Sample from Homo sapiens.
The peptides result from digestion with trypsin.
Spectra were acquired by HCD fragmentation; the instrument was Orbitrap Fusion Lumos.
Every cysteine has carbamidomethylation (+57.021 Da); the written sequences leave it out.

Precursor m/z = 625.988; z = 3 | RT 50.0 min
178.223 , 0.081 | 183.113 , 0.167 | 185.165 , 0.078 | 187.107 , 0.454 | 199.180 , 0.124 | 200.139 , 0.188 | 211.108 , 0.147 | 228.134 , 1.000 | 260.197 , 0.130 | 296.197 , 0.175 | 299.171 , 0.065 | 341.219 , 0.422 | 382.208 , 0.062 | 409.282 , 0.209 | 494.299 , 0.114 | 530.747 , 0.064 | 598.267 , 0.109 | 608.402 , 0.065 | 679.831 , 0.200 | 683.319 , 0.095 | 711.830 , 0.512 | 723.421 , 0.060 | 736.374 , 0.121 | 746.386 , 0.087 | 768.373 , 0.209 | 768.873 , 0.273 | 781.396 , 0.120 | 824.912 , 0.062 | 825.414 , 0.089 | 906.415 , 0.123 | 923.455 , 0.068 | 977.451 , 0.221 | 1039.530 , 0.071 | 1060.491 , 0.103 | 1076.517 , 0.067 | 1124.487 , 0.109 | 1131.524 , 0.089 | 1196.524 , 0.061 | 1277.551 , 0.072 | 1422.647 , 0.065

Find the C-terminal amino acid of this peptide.
Lysine, i.e. K.

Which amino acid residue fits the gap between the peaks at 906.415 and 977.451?
The match is alanine (A): gap 71.036, residue mass 71.037.

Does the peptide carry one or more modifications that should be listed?
Yes. To be listed: oxidation on M9.

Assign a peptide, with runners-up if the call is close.
LNLIGGLAM[Oxidation]ACHDSFLK (confident, 99%)

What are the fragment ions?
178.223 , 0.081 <unassigned> | 183.113 , 0.167 <unassigned> | 185.165 , 0.078 <unassigned> | 187.107 , 0.454 <unassigned> | 199.180 , 0.124 <unassigned> | 200.139 , 0.188 <a2> | 211.108 , 0.147 <b2-17> | 228.134 , 1.000 <b2> | 260.197 , 0.130 <y2> | 296.197 , 0.175 <unassigned> | 299.171 , 0.065 <GGLA internal> | 341.219 , 0.422 <b3> | 382.208 , 0.062 <unassigned> | 409.282 , 0.209 <unassigned> | 494.299 , 0.114 <y4> | 530.747 , 0.064 <unassigned> | 598.267 , 0.109 <y10^2+> | 608.402 , 0.065 <unassigned> | 679.831 , 0.200 <y13-64^2+> | 683.319 , 0.095 <y12^2+> | 711.830 , 0.512 <y13^2+> | 723.421 , 0.060 <unassigned> | 736.374 , 0.121 <y14-64^2+> | 746.386 , 0.087 <y6> | 768.373 , 0.209 <y14^2+> | 768.873 , 0.273 <y14^2+ M+1> | 781.396 , 0.120 <unassigned> | 824.912 , 0.062 <y15^2+> | 825.414 , 0.089 <y15^2+ M+1> | 906.415 , 0.123 <y7> | 923.455 , 0.068 <unassigned> | 977.451 , 0.221 <y8> | 1039.530 , 0.071 <unassigned> | 1060.491 , 0.103 <y9-64> | 1076.517 , 0.067 <unassigned> | 1124.487 , 0.109 <y9> | 1131.524 , 0.089 <y10-64> | 1196.524 , 0.061 <unassigned> | 1277.551 , 0.072 <unassigned> | 1422.647 , 0.065 <y13>

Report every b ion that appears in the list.
b2 and b3.

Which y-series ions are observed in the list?
y2, y4, y6, y7, y8, y9, y10, y12, y13, y14 and y15.